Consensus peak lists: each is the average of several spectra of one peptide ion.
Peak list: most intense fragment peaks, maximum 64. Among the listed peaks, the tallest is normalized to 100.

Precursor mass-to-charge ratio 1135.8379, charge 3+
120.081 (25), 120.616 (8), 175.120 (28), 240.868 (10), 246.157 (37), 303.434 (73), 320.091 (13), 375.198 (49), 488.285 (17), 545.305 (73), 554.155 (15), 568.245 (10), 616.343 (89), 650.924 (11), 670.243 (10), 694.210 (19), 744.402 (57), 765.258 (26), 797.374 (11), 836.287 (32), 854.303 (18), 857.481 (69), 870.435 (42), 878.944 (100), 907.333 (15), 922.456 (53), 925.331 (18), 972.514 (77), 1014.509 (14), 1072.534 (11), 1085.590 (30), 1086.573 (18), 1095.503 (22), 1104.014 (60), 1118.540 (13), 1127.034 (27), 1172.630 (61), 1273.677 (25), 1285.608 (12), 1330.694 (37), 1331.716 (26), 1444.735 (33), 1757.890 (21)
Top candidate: GDM[Oxidation]SM[Oxidation]GTAAAGSNMTFSPSQNGTSLDLQAGLEAR - 99%
Modifications: oxidation on M3 and oxidation on M5 | Chemical formula: C136H221N41O55S3 | Monoisotopic mass: 3404.4919 Da
Labelled peaks: y1 = 175.120 | y2 = 246.157 | y3 = 375.198 | y4 = 488.285 | y5 = 545.305 | y6 = 616.343 | y7 = 744.402 | y8 = 857.481 | y9 = 972.514 | y10 = 1085.590 | y11 = 1172.630 | y12 = 1273.677 | y13 = 1330.694 | y14 = 1444.735 | y17^2+ = 878.944 | y18^2+ = 922.456 | b3 = 320.091 | b5 = 554.155 | b9 = 854.303 | b10 = 925.331 | y17-17^2+ = 870.435 | b7-18 = 694.210 | b8-18 = 765.258 | b9-18 = 836.287 | b10-18 = 907.333 | immonium F = 120.081 | y13 M+1 = 1331.716

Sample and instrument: The analysed material came from Escherichia coli. Spectra were acquired by HCD fragmentation.